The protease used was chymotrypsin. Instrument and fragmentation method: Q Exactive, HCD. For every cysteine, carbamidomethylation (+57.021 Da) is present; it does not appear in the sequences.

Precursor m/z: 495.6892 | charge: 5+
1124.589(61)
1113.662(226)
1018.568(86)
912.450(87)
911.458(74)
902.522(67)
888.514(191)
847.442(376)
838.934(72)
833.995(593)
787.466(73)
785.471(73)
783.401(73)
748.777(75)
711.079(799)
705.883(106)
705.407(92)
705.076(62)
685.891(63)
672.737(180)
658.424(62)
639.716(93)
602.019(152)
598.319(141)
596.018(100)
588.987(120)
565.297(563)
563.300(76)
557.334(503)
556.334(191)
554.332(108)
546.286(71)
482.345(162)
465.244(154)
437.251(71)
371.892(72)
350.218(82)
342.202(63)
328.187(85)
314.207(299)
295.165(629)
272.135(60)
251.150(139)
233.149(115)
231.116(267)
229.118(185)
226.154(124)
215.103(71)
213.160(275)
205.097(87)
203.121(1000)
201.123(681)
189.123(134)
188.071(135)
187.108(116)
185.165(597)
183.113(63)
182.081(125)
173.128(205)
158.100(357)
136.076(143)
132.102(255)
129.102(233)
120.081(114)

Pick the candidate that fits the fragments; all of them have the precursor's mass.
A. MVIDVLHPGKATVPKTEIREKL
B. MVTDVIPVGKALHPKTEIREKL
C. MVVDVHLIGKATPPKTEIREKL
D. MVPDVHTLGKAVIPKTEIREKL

Choice A (MVIDVLHPGKATVPKTEIREKL). Matched fragment ions of the b and y series: 17 for A, 9 for B, 9 for C and 9 for D.

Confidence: confident
Ion assignments: 203.121 (a_2) | 711.079 (y_19^3+) | 833.995 (y_15^2+) | 557.334 (y_9^2+) | 231.116 (b_2) | 132.102 (y_1) | 1113.662 (y_9) | 556.334 (y_15^3+) | 888.514 (y_7) | 672.737 (y_18^3+) | 465.244 (int. DVLH) | 602.019 (y_16^3+) | 554.332 (int. PGKATV) | 639.716 (y_17^3+) | 328.187 (int. VID) | 350.218 (int. VLH) | 748.777 (y_20^3+) | 785.471 (y_14^2+) | 787.466 (y_6) | 371.892 (y_9^3+) | 902.522 (y_16^2+) | 658.424 (y_5)